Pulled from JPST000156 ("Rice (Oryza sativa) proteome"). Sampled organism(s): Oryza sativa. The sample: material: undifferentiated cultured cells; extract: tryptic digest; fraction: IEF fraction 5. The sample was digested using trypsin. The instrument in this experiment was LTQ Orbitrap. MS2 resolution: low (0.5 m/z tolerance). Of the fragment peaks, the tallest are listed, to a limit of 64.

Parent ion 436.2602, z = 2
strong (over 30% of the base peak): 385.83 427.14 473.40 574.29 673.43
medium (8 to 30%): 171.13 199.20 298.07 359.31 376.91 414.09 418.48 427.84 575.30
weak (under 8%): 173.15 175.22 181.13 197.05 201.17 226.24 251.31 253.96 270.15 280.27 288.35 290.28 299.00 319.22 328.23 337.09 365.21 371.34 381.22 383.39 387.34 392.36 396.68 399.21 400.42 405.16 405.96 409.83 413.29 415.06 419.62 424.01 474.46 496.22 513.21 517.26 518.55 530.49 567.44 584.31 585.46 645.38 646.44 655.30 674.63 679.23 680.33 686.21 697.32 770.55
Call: TPVTNALR (confidence 99%)
PTMs: none
Monoisotopic mass: 870.4923 Da
Matched intensity: 75%
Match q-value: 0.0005
Observed mass: 870.506 Da
Peak labels: y1 at 175.22; y2 at 288.35; y3 at 359.31; y4 at 473.40; y5 at 574.29; y6 at 673.43; y7 at 770.55; y7++ at 385.83; b2 at 199.20; b3 at 298.07; b4 at 399.21; b6 at 584.31; y7-H2O++ at 376.91; b3-H2O at 280.27; b4-H2O at 381.22; a2 at 171.13; precursor-H2O++ at 427.14; y4 isotope at 474.46; y5 isotope at 575.30; b6 isotope at 585.46